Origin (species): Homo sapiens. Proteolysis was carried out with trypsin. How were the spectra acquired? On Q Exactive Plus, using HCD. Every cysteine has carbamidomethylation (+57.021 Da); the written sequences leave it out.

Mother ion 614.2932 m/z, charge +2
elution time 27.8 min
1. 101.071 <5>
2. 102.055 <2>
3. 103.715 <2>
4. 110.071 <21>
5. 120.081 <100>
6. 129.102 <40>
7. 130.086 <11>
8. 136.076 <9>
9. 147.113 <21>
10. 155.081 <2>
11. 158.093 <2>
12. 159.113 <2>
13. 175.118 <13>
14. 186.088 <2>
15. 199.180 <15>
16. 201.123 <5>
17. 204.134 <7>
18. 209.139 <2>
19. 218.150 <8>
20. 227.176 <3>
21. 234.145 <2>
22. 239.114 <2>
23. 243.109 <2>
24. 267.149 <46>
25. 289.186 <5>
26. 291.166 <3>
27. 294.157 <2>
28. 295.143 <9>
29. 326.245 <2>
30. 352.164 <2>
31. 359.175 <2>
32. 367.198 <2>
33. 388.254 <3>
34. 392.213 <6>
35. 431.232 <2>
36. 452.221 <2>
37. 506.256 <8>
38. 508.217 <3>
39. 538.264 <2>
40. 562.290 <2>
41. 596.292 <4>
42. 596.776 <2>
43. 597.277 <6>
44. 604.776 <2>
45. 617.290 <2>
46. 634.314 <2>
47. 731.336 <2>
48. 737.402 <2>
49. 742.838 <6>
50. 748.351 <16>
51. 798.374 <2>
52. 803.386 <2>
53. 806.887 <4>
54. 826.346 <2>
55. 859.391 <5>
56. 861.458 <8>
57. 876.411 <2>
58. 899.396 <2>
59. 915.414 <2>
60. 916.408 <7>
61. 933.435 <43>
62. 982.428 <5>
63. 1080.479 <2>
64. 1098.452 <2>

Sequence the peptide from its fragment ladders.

The precursor sits at m/z 614.2932 with charge 2+, so the neutral mass is 1226.572 Da.

Start at 19.018 (water plus a proton) and follow the y series from the C-terminus:
y1 147.113: +128.095 = K
y2 234.145: +87.032 = S
y3 291.166: +57.021 = G
y4 392.213: +101.047 = T
y5 506.256: +114.043 = N
y6 634.314: +128.058 = Q
y7 748.351: +114.037 = N
y8 876.411: +128.060 = Q
y9 933.435: +57.024 = G
Remaining mass between the last y ion and MH+: 294.14 = a mass that would fit F + F

We read the b series from the N-terminus, starting from a proton (1.007):
b2 295.143: +294.136 = a mass that would fit F + F
b3 352.164: +57.021 = G

Partial sequence: {294.136}GQNQNTGSK.

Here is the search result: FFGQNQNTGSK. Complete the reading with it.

294.136 Da is FF, whose residues add up to 294.137.
The whole peptide comes to 1226.568 Da, against 1226.572 measured.

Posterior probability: 0.99
Ions assigned: 101.07: immonium Q; 120.08: immonium F; 129.10: y1-H2O; 130.09: y1-NH3; 147.11: y1; 158.09: internal-GQ-CO; 186.09: internal-GQ; 234.15: y2; 243.11: internal-QN; 267.15: a2; 291.17: y3; 295.14: b2; 352.16: b3; 392.21: y4; 506.26: y5; 617.29: y6-NH3; 634.31: y6; 731.34: y7-NH3; 748.35: y7; 859.39: y8-NH3; 876.41: y8; 915.41: y9-H2O; 916.41: y9-NH3; 933.44: y9